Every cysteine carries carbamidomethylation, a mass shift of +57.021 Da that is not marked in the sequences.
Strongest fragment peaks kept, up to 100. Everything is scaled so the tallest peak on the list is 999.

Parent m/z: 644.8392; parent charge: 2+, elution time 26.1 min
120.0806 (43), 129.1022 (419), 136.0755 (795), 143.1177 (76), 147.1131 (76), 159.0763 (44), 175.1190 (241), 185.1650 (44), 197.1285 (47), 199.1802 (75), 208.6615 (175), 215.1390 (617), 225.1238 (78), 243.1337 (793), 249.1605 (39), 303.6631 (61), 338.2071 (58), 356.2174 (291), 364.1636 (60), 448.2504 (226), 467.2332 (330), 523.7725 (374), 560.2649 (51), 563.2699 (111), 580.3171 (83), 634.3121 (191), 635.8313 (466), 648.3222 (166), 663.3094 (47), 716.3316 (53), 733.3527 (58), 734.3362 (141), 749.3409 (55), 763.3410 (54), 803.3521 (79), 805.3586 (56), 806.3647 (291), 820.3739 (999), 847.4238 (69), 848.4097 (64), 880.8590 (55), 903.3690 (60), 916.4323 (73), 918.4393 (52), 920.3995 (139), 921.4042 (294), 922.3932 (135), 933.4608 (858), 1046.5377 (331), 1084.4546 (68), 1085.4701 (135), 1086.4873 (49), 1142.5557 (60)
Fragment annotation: {"129.1022": "y1-H2O", "147.1131": "y1", "215.1390": "a2", "225.1238": "b2-H2O", "243.1337": "b2", "338.2071": "b3-H2O", "356.2174": "b3", "364.1636": "y3", "467.2332": "y8++", "523.7725": "y9++", "563.2699": "b10-NH3++", "580.3171": "y10++", "635.8313": "prec-H2O++", "648.3222": "y5", "763.3410": "y6", "803.3521": "y7-NH3", "820.3739": "y7", "916.4323": "y8-NH3", "933.4608": "y8", "1046.5377": "y9", "1142.5557": "b10"}
Best candidate: ELIIGDRQCGK (confidence 0.99)
Monoisotopic mass: 1287.6605 Da; Precursor mass error: +2.6 ppm; Cleavages seen: 8 of 10; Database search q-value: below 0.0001; Neutral mass: 1287.664 Da

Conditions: Sample organism: Burkholderia sp. H5.7(2011). Recorded for this sample: strain: SRS-46; genome: SAMN08567954; material: cells; treatment: uranyl nitrate; dose: 1000 µM uranium; time: 1 day; medium: 4 M medium with 0.04% yeast extract. Proteins were subjected to digestion with trypsin. Spectrometer: Q Exactive.